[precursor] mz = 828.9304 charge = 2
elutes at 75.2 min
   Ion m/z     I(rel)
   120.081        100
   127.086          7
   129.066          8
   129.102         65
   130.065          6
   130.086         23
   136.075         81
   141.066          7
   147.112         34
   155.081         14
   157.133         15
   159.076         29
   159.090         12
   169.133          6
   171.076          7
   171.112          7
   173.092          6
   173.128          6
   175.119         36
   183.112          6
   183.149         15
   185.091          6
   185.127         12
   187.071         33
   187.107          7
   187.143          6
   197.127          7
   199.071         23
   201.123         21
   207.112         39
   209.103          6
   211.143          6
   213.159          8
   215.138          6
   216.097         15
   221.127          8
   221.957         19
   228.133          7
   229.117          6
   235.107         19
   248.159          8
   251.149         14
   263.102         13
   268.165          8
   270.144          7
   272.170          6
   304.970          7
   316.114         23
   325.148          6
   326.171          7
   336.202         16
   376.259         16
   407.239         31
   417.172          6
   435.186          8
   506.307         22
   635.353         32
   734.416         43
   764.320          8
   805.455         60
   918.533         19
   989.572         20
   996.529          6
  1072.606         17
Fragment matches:
120.08 → imm. F
805.46 → b8+
734.42 → b7+
635.35 → b6+
407.24 → b4+
506.31 → b5+
989.57 → b10+
918.53 → b9+
1072.61 → b11-H2O+
336.20 → b3+
Peptide call: VVHAVEVALATFNAES
Certainty: confident
Next best: n/a
Formula: C74H117N19O24
Explained intensity: 31%
Backbone bonds with an ion: 8 of 15
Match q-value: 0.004
Protein: Alpha-2-HS-glycoprotein (AHSG, P12763)
Protein's organism: Bos taurus
Peptide ends: one end was not made by the enzyme

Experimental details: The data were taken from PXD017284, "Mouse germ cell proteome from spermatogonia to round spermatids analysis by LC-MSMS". Taxonomy: Mus musculus. Sample details: material: male germ cells; fraction: fraction 3. enzyme=trypsin. Recorded with HCD fragmentation (instrument: Q Exactive HF).